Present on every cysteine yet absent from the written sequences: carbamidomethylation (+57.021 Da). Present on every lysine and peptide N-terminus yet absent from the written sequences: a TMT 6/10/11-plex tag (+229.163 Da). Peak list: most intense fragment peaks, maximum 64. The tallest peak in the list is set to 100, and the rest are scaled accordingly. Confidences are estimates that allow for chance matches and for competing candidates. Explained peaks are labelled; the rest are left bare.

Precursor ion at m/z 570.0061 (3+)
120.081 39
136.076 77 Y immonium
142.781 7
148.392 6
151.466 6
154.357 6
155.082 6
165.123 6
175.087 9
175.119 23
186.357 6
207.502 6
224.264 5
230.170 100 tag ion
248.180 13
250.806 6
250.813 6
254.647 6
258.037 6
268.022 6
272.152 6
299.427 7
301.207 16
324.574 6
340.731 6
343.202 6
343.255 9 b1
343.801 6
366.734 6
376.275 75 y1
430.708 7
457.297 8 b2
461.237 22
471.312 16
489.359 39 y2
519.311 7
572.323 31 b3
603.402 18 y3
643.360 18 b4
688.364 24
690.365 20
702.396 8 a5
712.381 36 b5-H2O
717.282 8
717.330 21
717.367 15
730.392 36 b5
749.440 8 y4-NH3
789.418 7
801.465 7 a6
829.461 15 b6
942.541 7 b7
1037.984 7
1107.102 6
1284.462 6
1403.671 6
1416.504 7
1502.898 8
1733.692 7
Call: LNDASVLYNLK, probability 99%
Modifications: only the fixed ones | Molecular formula: C72[13C]8H132N16[15N]2O22 | Matched intensity: 54% | Bonds covered: 10 of 10 | Neutral mass: 1706.996 Da | Specificity: one end was not made by the enzyme | Residues whose order the peaks leave open: none

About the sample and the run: Proteolysis: trypsin. Data were collected on Q Exactive HF. Multiply charged fragments may be listed at their singly charged m/z, since the data were charge-deconvoluted.